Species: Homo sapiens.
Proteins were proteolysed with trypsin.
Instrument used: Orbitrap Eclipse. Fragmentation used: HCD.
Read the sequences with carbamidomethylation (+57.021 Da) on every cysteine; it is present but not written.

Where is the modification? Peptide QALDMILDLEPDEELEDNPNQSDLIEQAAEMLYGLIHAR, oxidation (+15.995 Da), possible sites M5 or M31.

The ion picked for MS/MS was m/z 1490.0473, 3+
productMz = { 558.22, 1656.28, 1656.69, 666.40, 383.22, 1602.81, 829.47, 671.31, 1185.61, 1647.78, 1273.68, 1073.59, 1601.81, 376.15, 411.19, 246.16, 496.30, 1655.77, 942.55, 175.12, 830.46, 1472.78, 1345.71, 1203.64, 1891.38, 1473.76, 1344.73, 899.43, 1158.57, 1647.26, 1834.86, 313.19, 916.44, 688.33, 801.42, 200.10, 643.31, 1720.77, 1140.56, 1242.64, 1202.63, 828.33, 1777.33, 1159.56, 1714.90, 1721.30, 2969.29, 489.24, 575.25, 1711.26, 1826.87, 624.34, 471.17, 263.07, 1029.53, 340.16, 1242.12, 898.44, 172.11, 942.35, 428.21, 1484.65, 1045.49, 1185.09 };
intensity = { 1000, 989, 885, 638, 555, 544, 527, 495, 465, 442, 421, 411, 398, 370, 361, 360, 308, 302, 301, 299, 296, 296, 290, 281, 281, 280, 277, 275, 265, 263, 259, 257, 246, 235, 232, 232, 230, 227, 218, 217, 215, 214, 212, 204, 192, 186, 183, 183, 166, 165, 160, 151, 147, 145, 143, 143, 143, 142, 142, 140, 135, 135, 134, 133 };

The signal assigned to y9 at 1073.59, y11 at 1273.68 and y14 at 1601.81 is compatible with M5 and not with M31. The modification resides on M5; written in full, QALDM(ox)ILDLEPDEELEDNPNQSDLIEQAAEMLYGLIHAR.

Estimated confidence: near certain, 99%
Labelled peaks:
172.11: a2
175.12: y1
200.10: b2
246.16: y2
263.07: int(DM(ox))
313.19: b3
376.15: int(LDM(ox))
383.22: y3
411.19: b4-NH3
428.21: b4
471.17: int(EPDE)
489.24: int(LDM(ox)I)
496.30: y4
558.22: b5-NH3
575.25: b5
666.40: y6
671.31: b6-NH3
688.33: b6
801.42: b7
829.47: y7
898.44: b8-H2O
899.43: b8-NH3
916.44: b8
942.55: y8
1029.53: b9
1073.59: y9
1140.56: b10-H2O
1158.57: b10
1185.09: y21(2+)
1185.61: y10-NH3
1202.63: y10
1203.64: y10+i
1242.12: y22(2+)
1273.68: y11
1344.73: y12
1472.78: y13
1601.81: y14
1602.81: y14+i
1647.26: y29-NH3(2+)
1655.77: y29(2+)
1714.90: y15